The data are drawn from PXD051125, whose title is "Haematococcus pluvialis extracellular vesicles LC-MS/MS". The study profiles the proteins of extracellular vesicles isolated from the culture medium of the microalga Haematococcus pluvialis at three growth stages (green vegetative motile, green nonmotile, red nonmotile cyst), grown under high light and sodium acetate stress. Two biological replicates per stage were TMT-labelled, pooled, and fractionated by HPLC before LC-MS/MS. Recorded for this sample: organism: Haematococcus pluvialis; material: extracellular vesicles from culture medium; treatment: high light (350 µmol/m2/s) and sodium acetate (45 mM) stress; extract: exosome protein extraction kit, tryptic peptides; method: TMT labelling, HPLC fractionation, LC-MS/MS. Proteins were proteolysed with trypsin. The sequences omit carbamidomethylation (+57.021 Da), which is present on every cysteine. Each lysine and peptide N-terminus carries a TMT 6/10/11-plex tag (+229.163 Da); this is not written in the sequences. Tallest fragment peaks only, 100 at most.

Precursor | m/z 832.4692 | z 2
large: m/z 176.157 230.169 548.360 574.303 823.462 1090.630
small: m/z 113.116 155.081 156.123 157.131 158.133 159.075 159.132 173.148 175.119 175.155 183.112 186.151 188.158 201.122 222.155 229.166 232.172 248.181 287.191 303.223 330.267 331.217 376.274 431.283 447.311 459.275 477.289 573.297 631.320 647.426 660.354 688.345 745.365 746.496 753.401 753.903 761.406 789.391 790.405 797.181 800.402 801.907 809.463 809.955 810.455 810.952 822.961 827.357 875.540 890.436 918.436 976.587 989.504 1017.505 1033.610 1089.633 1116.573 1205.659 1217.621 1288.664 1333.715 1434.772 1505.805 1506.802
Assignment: TQDGGTEVVTAK
Chance of being right: 99%
Monoisotopic mass: 1662.9194 Da
Error: +2.7 ppm
Observed mass: 1662.924 Da
Order taken from the database: none
Peak identities: [(376.274, "y1"), (447.311, "y2"), (548.360, "y3"), (647.426, "y4"), (746.496, "y5"), (875.540, "y6"), (976.587, "y7"), (1033.610, "y8"), (1090.630, "y9"), (1205.659, "y10"), (1333.715, "y11"), (331.217, "b1"), (459.275, "b2"), (574.303, "b3"), (631.320, "b4"), (688.345, "b5"), (789.391, "b6"), (918.436, "b7"), (1017.505, "b8"), (1116.573, "b9"), (1217.621, "b10"), (1288.664, "b11"), (303.223, "a1"), (431.283, "a2"), (660.354, "a5"), (890.436, "a7"), (989.504, "a8"), (823.462, "p-18(2+)"), (159.075, "int GT"), (183.112, "int VT-18"), (201.122, "int VT"), (230.169, "whole tag")]